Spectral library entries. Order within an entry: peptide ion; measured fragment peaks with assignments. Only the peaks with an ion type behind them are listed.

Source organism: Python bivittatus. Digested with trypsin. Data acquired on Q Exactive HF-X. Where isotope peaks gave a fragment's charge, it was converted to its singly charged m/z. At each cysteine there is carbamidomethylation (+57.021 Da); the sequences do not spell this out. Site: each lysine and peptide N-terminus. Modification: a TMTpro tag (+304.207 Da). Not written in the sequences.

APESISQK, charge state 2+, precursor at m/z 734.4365
1467.870 10000 prec+, 1092.623 5244 y7+, 1075.605 182 y7-NH3+, 1017.555 517 b7+, 999.544 225 b7-H2O+
995.570 238 y6+, 889.496 542 b6+, 866.527 1060 y5+, 802.464 1111 b5+, 784.453 335 b5-H2O+
779.495 600 y4+, 774.469 382 a5+, 725.433 190 prec-H2O++, 689.378 1064 b4+, 671.368 170 b4-H2O+
666.411 2964 y3+, 602.347 859 b3+, 579.379 981 y2+, 562.352 297 y2-NH3+, 451.320 2209 y1+
427.219 180 PESI internal, 376.252 7573 b1+, 348.257 2354 a1+, 314.135 384 PES internal, 305.214 2037 tag ion
296.124 186 PES-H2O internal, 227.103 286 PE internal
Confidence in the match: very strong

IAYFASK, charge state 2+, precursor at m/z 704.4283
1407.850 10000 prec+, 990.558 3605 y6+, 957.537 968 b6+, 919.521 2518 y5+, 870.504 2528 b5+
799.468 3487 b4+, 771.473 849 a4+, 756.458 3335 y4+, 652.400 4039 b3+, 624.404 1323 a3+
609.389 3366 y3+, 538.352 4162 y2+, 489.336 5606 b2+, 451.320 4776 y1+, 418.299 7950 b1+
390.303 4103 a1+, 305.214 5735 tag ion, 136.076 1770 Imm-Y, 120.081 2420 Imm-F
Confidence in the match: very strong

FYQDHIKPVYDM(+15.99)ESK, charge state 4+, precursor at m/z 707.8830
2828.502 839 prec+, 2098.127 443 b12-CH4SO+, 2015.087 2520 b11+, 1900.058 652 b10+, 1872.067 485 a10+
1770.031 502 y10-CH4SO+, 1736.996 1290 b9+, 1720.945 1141 y9+, 1709.003 1092 a9+, 1656.946 2350 y9-CH4SO+
1637.931 575 b8+, 1540.876 10000 b7+, 1512.883 911 a7+, 1288.641 1589 y8+, 1224.643 2734 y8-CH4SO+
1108.575 2174 b6+, 1092.521 601 y6+, 1080.580 1212 a6+, 1028.522 1429 y6-CH4SO+, 995.490 8926 b5+
967.495 6055 a5+, 929.456 561 y5+, 865.459 1338 y5-CH4SO+, 858.432 7871 b4+, 814.430 970 y4+
750.432 1898 y4-CH4SO+, 743.405 1487 b3+, 683.453 490 HIK internal, 667.395 1982 y3+, 649.385 519 y3-H2O+
629.431 597 KPV internal, 615.347 1361 b2+, 546.394 568 IK internal, 538.352 4263 y2+, 475.219 630 PVYD internal
452.283 2008 b1+, 451.320 2930 y1+, 305.214 3162 tag ion, 197.128 815 PV internal, 169.133 1045 PV-CO internal
136.076 1060 Imm-Y, 110.072 6978 Imm-H
Confidence in the match: very strong

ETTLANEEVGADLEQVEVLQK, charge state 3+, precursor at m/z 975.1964
2004.007 903 b16+, 1647.841 547 b13+, 1534.756 1941 b12+, 1419.730 2028 b11+, 1348.692 2636 b10+
1291.670 7379 b9+, 1276.746 736 y8+, 1273.654 622 b9-H2O+, 1192.602 10000 b8+, 1175.578 1605 b8-NH3+
1147.700 1140 y7+, 1130.679 517 y7-NH3+, 1063.559 7347 b7+, 1019.642 2214 y6+, 934.517 3757 b6+
920.574 5000 y5+, 902.559 794 y5-H2O+, 820.474 6989 b5+, 791.531 3321 y4+, 749.437 5507 b4+
731.425 1056 b4-H2O+, 692.463 7113 y3+, 636.353 2085 b3+, 579.379 7233 y2+, 562.352 2271 y2-NH3+
561.369 626 y2-H2O+, 535.305 775 b2+, 486.220 1701 DLEQ internal, 451.320 8795 y1+, 434.257 1210 b1+
373.135 815 NEE internal, 371.193 617 LEQ internal, 358.161 606 EEV internal, 357.177 1772 EQV internal, 343.161 1246 VGAD internal
340.150 599 EEV-H2O internal, 339.166 1008 EQV-H2O internal, 305.214 1111 tag ion, 259.092 703 EE internal, 258.108 808 EQ internal
244.093 1827 NE internal, 243.134 605 LE internal, 240.098 525 EQ-H2O internal, 229.118 1434 EV internal, 228.134 565 QV internal
201.124 876 EV-CO internal
Confidence in the match: very strong

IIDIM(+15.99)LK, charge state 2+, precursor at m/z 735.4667
1052.635 1437 y6+, 1019.612 483 b6+, 988.636 3331 y6-CH4SO+, 955.615 1422 b6-CH4SO+, 939.551 810 y5+
906.529 1263 b5+, 875.553 2448 y5-CH4SO+, 842.531 2487 b5-CH4SO+, 824.523 1413 y4+, 760.528 3340 y4-CH4SO+
759.494 3500 b4+, 731.499 2919 a4+, 726.462 427 prec-H2O++, 711.439 1044 y3+, 647.441 4097 y3-CH4SO+
646.409 9041 b3+, 618.413 974 a3+, 564.404 3225 y2+, 531.383 3205 b2+, 503.388 589 a2+
451.320 7342 y1+, 418.299 10000 b1+, 390.303 3749 a1+, 305.214 5398 tag ion
Confidence in the match: very strong